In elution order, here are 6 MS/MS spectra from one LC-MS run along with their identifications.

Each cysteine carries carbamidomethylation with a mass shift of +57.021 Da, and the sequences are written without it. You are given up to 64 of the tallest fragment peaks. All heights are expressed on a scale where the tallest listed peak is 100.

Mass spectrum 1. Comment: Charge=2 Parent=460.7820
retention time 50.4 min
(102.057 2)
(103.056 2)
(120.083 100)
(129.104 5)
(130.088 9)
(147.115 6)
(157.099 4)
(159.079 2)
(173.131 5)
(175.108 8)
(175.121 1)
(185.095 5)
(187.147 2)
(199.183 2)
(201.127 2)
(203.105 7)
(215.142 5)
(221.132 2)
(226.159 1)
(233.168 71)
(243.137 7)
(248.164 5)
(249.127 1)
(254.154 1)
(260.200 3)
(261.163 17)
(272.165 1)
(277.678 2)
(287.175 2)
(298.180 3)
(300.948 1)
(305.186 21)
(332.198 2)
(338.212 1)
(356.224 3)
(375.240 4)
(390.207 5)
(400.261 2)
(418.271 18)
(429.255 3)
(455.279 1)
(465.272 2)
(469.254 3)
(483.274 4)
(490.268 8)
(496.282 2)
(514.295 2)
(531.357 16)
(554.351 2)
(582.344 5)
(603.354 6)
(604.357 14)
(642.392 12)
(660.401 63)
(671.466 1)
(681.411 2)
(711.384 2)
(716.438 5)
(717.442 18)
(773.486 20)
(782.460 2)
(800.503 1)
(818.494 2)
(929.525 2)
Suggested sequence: FLEIIGTK
P(correct): 99%
Molecular formula: C44H73N9O12
Backbone bonds with an ion: 7 of 7
Protein: Adenylosuccinate lyase (purB, A0AAW9K0A9)
Residues: 120-127
Protein's organism: Carnobacterium maltaromaticum
Order not shown by the fragments: none
Assigned peaks:
(102.057 2) "immonium E"
(103.056 2) "?"
(120.083 100) "immonium F"
(129.104 5) "y1-18"
(130.088 9) "y1-17"
(147.115 6) "y1"
(157.099 4) "?"
(159.079 2) "int. GT"
(173.131 5) "?"
(175.108 8) "?"
(175.121 1) "?"
(185.095 5) "?"
(187.147 2) "?"
(199.183 2) "?"
(201.127 2) "y4-17^2"
(203.105 7) "?"
(215.142 5) "int. LE-28"
(221.132 2) "?"
(226.159 1) "?"
(233.168 71) "a2"
(243.137 7) "int. LE"
(248.164 5) "y2"
(249.127 1) "?"
(254.154 1) "int. IGT-18"
(260.200 3) "?"
(261.163 17) "b2"
(272.165 1) "int. IGT"
(277.678 2) "?"
(287.175 2) "y3-18"
(298.180 3) "?"
(300.948 1) "?"
(305.186 21) "y3"
(332.198 2) "?"
(338.212 1) "int. LEI-18"
(356.224 3) "int. LEI"
(375.240 4) "?"
(390.207 5) "b3"
(400.261 2) "y4-18"
(418.271 18) "y4"
(429.255 3) "?"
(455.279 1) "?"
(465.272 2) "?"
(469.254 3) "?"
(483.274 4) "?"
(490.268 8) "?"
(496.282 2) "?"
(514.295 2) "?"
(531.357 16) "y5"
(554.351 2) "?"
(582.344 5) "?"
(603.354 6) "?"
(604.357 14) "?"
(642.392 12) "y6-18"
(660.401 63) "y6"
(671.466 1) "?"
(681.411 2) "?"
(711.384 2) "?"
(716.438 5) "?"
(717.442 18) "?"
(773.486 20) "y7"
(782.460 2) "?"
(800.503 1) "?"
(818.494 2) "?"
(929.525 2) "?"
Probably co-isolated: TTLLDSLR, charge 2, m/z 459.77; its peaks: 175.121: y1, 203.105: b2, 375.240: y3, 490.268: y4, 603.354: y5, 716.438: y6

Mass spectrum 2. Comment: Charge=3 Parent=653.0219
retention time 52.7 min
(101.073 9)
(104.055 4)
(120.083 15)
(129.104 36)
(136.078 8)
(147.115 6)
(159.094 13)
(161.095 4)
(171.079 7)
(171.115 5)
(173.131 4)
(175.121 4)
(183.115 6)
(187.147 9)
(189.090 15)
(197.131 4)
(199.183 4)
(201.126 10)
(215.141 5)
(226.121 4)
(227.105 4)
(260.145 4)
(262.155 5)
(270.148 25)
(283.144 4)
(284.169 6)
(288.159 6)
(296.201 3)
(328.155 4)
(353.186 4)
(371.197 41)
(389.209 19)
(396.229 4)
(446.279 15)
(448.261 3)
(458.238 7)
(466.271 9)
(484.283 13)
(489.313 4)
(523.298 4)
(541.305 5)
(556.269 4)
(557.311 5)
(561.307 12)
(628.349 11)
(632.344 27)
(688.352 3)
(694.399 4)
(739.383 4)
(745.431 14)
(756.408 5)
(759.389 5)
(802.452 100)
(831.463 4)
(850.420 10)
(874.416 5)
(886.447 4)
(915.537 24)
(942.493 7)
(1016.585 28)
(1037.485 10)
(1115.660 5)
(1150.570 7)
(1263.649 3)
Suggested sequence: LGQGPQIIIYDASM[Oxidation]VAHK
P(correct): 90%
Molecular formula: C87H141N23O26S
Backbone bonds with an ion: 8 of 17
Protein: M42 family metallopeptidase (RAK27_07355, A0AAW9JV50)
Residues: 255-272
Protein's organism: Carnobacterium maltaromaticum
Order not shown by the fragments: L1-G2, Q3-I7, S13-H17
Assigned peaks:
(101.073 9) "immonium Q"
(104.055 4) "immonium M"
(120.083 15) "?"
(129.104 36) "y1-18"
(136.078 8) "immonium Y"
(147.115 6) "y1"
(159.094 13) "?"
(161.095 4) "?"
(171.079 7) "?"
(171.115 5) "b2"
(173.131 4) "?"
(175.121 4) "?"
(183.115 6) "?"
(187.147 9) "?"
(189.090 15) "?"
(197.131 4) "?"
(199.183 4) "?"
(201.126 10) "?"
(215.141 5) "?"
(226.121 4) "?"
(227.105 4) "?"
(260.145 4) "?"
(262.155 5) "?"
(270.148 25) "?"
(283.144 4) "?"
(284.169 6) "?"
(288.159 6) "?"
(296.201 3) "?"
(328.155 4) "?"
(353.186 4) "?"
(371.197 41) "y7-18^2"
(389.209 19) "?"
(396.229 4) "?"
(446.279 15) "?"
(448.261 3) "?"
(458.238 7) "?"
(466.271 9) "?"
(484.283 13) "?"
(489.313 4) "?"
(523.298 4) "?"
(541.305 5) "?"
(556.269 4) "?"
(557.311 5) "?"
(561.307 12) "?"
(628.349 11) "?"
(632.344 27) "?"
(688.352 3) "y6"
(694.399 4) "b7"
(739.383 4) "?"
(745.431 14) "?"
(756.408 5) "?"
(759.389 5) "y7"
(802.452 100) "?"
(831.463 4) "?"
(850.420 10) "?"
(874.416 5) "y8"
(886.447 4) "?"
(915.537 24) "?"
(942.493 7) "?"
(1016.585 28) "?"
(1037.485 10) "y9"
(1115.660 5) "?"
(1150.570 7) "y10"
(1263.649 3) "y11"
Probably co-isolated: STVTIGLADALSR, charge 2, m/z 652.38; its peaks: 175.121: y1, 189.090: b2, 262.155: y2, 288.159: b3, 389.209: b4, 446.279: y4, 561.307: y5, 632.344: y6, 745.431: y7, 802.452: y8, 915.537: y9, 1016.585: y10, 1115.660: y11

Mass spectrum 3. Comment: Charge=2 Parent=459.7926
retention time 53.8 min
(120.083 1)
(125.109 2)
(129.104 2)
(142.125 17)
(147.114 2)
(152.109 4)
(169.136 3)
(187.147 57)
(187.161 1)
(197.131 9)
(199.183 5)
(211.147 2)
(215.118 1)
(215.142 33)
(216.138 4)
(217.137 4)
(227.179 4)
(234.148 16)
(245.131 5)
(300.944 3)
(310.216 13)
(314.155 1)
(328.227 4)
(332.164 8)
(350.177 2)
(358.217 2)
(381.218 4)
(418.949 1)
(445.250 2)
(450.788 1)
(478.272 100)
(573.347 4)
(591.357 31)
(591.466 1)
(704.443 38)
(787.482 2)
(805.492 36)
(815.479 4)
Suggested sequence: ITILPFSK
P(correct): 99%
Molecular formula: C45H75N9O11
Backbone bonds with an ion: 7 of 7
Protein: UDP-N-acetylmuramate--L-alanine ligase (murC, A0AAW9K8G0)
Residues: 51-58
Protein's organism: Carnobacterium maltaromaticum
Order not shown by the fragments: none
Assigned peaks:
(120.083 1) "immonium F"
(125.109 2) "?"
(129.104 2) "y1-18"
(142.125 17) "?"
(147.114 2) "y1"
(152.109 4) "?"
(169.136 3) "?"
(187.147 57) "a2"
(187.161 1) "?"
(197.131 9) "b2-18"
(199.183 5) "int. IL-28"
(211.147 2) "int. LP"
(215.118 1) "?"
(215.142 33) "b2"
(216.138 4) "y2-18"
(217.137 4) "int. PF-28"
(227.179 4) "int. IL"
(234.148 16) "y2"
(245.131 5) "int. PF"
(300.944 3) "?"
(310.216 13) "b3-18"
(314.155 1) "int. PFS-18"
(328.227 4) "b3"
(332.164 8) "int. PFS"
(350.177 2) "?"
(358.217 2) "int. LPF"
(381.218 4) "y3"
(418.949 1) "?"
(445.250 2) "int. LPFS"
(450.788 1) "p-18^2"
(478.272 100) "y4"
(573.347 4) "y5-18"
(591.357 31) "y5"
(591.466 1) "?"
(704.443 38) "y6"
(787.482 2) "y7-18"
(805.492 36) "y7"
(815.479 4) "?"

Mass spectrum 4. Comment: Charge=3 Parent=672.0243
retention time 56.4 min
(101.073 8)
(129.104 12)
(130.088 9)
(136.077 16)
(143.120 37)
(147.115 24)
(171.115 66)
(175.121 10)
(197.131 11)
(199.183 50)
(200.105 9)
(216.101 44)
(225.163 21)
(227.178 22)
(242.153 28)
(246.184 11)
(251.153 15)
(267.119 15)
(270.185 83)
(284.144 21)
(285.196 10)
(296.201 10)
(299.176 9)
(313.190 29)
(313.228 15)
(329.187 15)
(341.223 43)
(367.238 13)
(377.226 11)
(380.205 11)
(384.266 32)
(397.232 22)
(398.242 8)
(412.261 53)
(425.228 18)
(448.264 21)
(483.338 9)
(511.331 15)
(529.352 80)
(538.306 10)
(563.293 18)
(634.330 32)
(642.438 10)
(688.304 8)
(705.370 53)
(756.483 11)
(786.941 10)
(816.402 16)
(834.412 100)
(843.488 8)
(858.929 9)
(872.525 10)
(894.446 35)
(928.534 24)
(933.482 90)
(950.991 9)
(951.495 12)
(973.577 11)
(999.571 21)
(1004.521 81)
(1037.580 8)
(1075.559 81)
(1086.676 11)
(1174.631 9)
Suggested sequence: ILAGEEHALEHYLDYLK
P(correct): 90%
Molecular formula: C93H140N22O28
Backbone bonds with an ion: 4 of 16
Protein: Oligopeptidase F (pepF, A0AAW9K0X3)
Residues: 542-558
Protein's organism: Carnobacterium maltaromaticum
Order not shown by the fragments: G4-L16
Assigned peaks:
(101.073 8) "?"
(129.104 12) "y1-18"
(130.088 9) "y1-17"
(136.077 16) "immonium Y"
(143.120 37) "?"
(147.115 24) "y1"
(171.115 66) "?"
(175.121 10) "?"
(197.131 11) "?"
(199.183 50) "a2"
(200.105 9) "?"
(216.101 44) "?"
(225.163 21) "?"
(227.178 22) "b2"
(242.153 28) "?"
(246.184 11) "?"
(251.153 15) "?"
(267.119 15) "?"
(270.185 83) "?"
(284.144 21) "?"
(285.196 10) "?"
(296.201 10) "?"
(299.176 9) "?"
(313.190 29) "?"
(313.228 15) "?"
(329.187 15) "?"
(341.223 43) "?"
(367.238 13) "?"
(377.226 11) "?"
(380.205 11) "?"
(384.266 32) "?"
(397.232 22) "?"
(398.242 8) "?"
(412.261 53) "?"
(425.228 18) "?"
(448.264 21) "?"
(483.338 9) "?"
(511.331 15) "?"
(529.352 80) "?"
(538.306 10) "?"
(563.293 18) "?"
(634.330 32) "?"
(642.438 10) "?"
(688.304 8) "?"
(705.370 53) "?"
(756.483 11) "?"
(786.941 10) "?"
(816.402 16) "?"
(834.412 100) "?"
(843.488 8) "?"
(858.929 9) "y14^2"
(872.525 10) "?"
(894.446 35) "y15^2"
(928.534 24) "?"
(933.482 90) "?"
(950.991 9) "y16^2"
(951.495 12) "y16^2 isotope"
(973.577 11) "?"
(999.571 21) "?"
(1004.521 81) "?"
(1037.580 8) "?"
(1075.559 81) "?"
(1086.676 11) "?"
(1174.631 9) "?"
Probably co-isolated: GLVAAVEAADAMVK, charge 2, m/z 672.87; its peaks: 171.115: b2, 246.184: y2, 270.185: b3, 341.223: b4, 377.226: y3, 412.261: b5, 448.264: y4, 511.331: b6, 563.293: y5, 634.330: y6, 705.370: y7, 834.412: y8, 933.482: y9, 1004.521: y10, 1075.559: y11, 1174.631: y12

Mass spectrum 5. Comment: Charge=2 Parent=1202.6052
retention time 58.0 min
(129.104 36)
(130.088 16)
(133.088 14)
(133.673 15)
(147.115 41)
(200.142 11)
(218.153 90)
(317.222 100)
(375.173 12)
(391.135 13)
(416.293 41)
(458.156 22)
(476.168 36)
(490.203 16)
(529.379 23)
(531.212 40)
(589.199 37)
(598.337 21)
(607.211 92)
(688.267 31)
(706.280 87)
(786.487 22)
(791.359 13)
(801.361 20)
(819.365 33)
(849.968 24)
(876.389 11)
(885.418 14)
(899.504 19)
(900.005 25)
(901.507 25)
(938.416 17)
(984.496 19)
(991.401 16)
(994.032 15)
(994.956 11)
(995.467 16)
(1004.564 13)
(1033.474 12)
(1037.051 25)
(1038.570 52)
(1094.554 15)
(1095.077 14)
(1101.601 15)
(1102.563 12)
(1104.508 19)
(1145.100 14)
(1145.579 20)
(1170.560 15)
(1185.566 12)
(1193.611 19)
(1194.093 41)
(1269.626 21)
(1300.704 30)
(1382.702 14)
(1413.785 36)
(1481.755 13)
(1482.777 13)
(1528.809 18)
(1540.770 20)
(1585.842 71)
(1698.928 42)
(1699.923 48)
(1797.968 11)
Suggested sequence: DTDSGMVLGDLVYHDQELVVAK
P(correct): 99%
Molecular formula: C104H166N26O37S
Backbone bonds with an ion: 17 of 21
Protein: GTPase Obg (obgE, A0AAW9JWZ7)
Residues: 97-118
Protein's organism: Carnobacterium maltaromaticum
Order not shown by the fragments: T2-D3, S4-G5, V12-Y13, Q16-E17
Assigned peaks:
(129.104 36) "y1-18"
(130.088 16) "y1-17"
(133.088 14) "?"
(133.673 15) "?"
(147.115 41) "y1"
(200.142 11) "y2-18"
(218.153 90) "y2"
(317.222 100) "y3"
(375.173 12) "int. SGMV"
(391.135 13) "int. DSGM"
(416.293 41) "y4"
(458.156 22) "b5-18"
(476.168 36) "b5"
(490.203 16) "?"
(529.379 23) "y5"
(531.212 40) "?"
(589.199 37) "b6-18"
(598.337 21) "?"
(607.211 92) "b6"
(688.267 31) "b7-18"
(706.280 87) "b7"
(786.487 22) "y7"
(791.359 13) "?"
(801.361 20) "b8-18"
(819.365 33) "b8"
(849.968 24) "y15^2"
(876.389 11) "b9"
(885.418 14) "?"
(899.504 19) "y16^2"
(900.005 25) "y16^2 isotope"
(901.507 25) "y8"
(938.416 17) "b17^2"
(984.496 19) "?"
(991.401 16) "?"
(994.032 15) "?"
(994.956 11) "b18^2"
(995.467 16) "?"
(1004.564 13) "?"
(1033.474 12) "?"
(1037.051 25) "y19^2"
(1038.570 52) "y9"
(1094.554 15) "?"
(1095.077 14) "?"
(1101.601 15) "?"
(1102.563 12) "?"
(1104.508 19) "b11"
(1145.100 14) "y21^2"
(1145.579 20) "?"
(1170.560 15) "?"
(1185.566 12) "b12-18"
(1193.611 19) "?"
(1194.093 41) "p-17^2"
(1269.626 21) "?"
(1300.704 30) "y11"
(1382.702 14) "?"
(1413.785 36) "y12"
(1481.755 13) "?"
(1482.777 13) "?"
(1528.809 18) "y13"
(1540.770 20) "?"
(1585.842 71) "y14"
(1698.928 42) "y15"
(1699.923 48) "y15 isotope"
(1797.968 11) "?"

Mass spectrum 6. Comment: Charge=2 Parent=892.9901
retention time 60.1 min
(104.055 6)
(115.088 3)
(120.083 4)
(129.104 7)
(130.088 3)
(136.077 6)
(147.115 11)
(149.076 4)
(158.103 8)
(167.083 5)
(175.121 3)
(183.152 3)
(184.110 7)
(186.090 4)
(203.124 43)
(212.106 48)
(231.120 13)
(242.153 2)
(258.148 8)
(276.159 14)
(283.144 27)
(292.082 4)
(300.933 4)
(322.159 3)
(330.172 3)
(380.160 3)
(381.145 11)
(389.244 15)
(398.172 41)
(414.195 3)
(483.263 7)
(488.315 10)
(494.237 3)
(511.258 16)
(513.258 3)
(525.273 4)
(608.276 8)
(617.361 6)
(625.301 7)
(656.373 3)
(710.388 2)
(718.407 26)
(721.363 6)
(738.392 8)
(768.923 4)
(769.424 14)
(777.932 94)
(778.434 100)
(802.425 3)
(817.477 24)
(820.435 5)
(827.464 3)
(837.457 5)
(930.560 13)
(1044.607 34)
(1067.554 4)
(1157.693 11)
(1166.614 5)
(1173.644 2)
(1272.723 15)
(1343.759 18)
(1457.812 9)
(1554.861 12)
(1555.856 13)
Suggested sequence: MVPNADINLVTEVIEK
P(correct): 99%
Molecular formula: C78H133N19O26S
Backbone bonds with an ion: 15 of 15
Protein: Mechanosensitive ion channel family protein (RAK27_06815, A0AAW9K0I7)
Residues: 212-227
Protein's organism: Carnobacterium maltaromaticum
Order not shown by the fragments: none
Assigned peaks:
(104.055 6) "immonium M"
(115.088 3) "?"
(120.083 4) "?"
(129.104 7) "y1-18"
(130.088 3) "y1-17"
(136.077 6) "?"
(147.115 11) "y1"
(149.076 4) "?"
(158.103 8) "?"
(167.083 5) "?"
(175.121 3) "?"
(183.152 3) "?"
(184.110 7) "int. PN-28"
(186.090 4) "int. NA"
(203.124 43) "a2"
(212.106 48) "int. PN"
(231.120 13) "b2"
(242.153 2) "?"
(258.148 8) "y2-18"
(276.159 14) "y2"
(283.144 27) "int. PNA"
(292.082 4) "?"
(300.933 4) "?"
(322.159 3) "?"
(330.172 3) "int. VTE"
(380.160 3) "?"
(381.145 11) "?"
(389.244 15) "y3"
(398.172 41) "int. PNAD"
(414.195 3) "?"
(483.263 7) "?"
(488.315 10) "y4"
(494.237 3) "?"
(511.258 16) "int. PNADI"
(513.258 3) "b5"
(525.273 4) "?"
(608.276 8) "?"
(617.361 6) "y5"
(625.301 7) "int. PNADIN"
(656.373 3) "?"
(710.388 2) "?"
(718.407 26) "y6"
(721.363 6) "?"
(738.392 8) "?"
(768.923 4) "y14-18^2"
(769.424 14) "y14-17^2"
(777.932 94) "y14^2"
(778.434 100) "y14^2 isotope"
(802.425 3) "?"
(817.477 24) "y7"
(820.435 5) "?"
(827.464 3) "y15^2"
(837.457 5) "?"
(930.560 13) "y8"
(1044.607 34) "y9"
(1067.554 4) "?"
(1157.693 11) "y10"
(1166.614 5) "?"
(1173.644 2) "?"
(1272.723 15) "y11"
(1343.759 18) "y12"
(1457.812 9) "y13"
(1554.861 12) "y14"
(1555.856 13) "y14 isotope"

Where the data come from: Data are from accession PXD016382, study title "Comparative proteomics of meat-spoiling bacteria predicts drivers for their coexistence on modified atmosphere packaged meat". Proteolysis: trypsin. Fragmentation by HCD; spectra measured on Q Exactive HF-X.